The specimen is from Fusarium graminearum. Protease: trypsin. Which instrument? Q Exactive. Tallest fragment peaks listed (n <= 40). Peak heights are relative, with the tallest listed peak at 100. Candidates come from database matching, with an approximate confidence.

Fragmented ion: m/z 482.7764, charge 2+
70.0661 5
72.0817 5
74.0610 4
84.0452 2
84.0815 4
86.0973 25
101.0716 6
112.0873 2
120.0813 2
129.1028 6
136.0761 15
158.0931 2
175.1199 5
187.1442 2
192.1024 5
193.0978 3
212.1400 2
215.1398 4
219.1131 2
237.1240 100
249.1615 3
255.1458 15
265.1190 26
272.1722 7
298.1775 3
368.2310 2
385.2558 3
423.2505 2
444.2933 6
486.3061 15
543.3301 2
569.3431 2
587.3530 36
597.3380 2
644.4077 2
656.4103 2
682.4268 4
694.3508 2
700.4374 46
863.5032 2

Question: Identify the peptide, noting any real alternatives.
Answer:
  TYLTTLPR, very high

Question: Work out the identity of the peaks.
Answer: [(70.0661, "imm P"), (74.0610, "a1"), (86.0973, "imm L/I"), (112.0873, "imm R-NH3"), (136.0761, "imm Y"), (158.0931, "y1-NH3"), (175.1199, "y1"), (187.1442, "LT-CO internal"), (215.1398, "LT internal"), (237.1240, "a2"), (255.1458, "y2-NH3"), (265.1190, "b2"), (272.1722, "y2"), (368.2310, "y3-NH3"), (385.2558, "y3"), (423.2505, "y7-H2O++"), (486.3061, "y4"), (569.3431, "y5-H2O"), (587.3530, "y5"), (682.4268, "y6-H2O"), (700.4374, "y6"), (863.5032, "y7")]

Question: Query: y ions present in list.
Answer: y1, y2, y3, y4, y5, y6 and y7.

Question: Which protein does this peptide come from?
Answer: ethanolamine-phosphate cytidylyltransferase (FUG_LOCUS542041, A0A4E9EMP7, Gibberella zeae), residues 357 to 364; it is shared, with other genes numbering 1.

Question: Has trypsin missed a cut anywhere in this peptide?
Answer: There are none.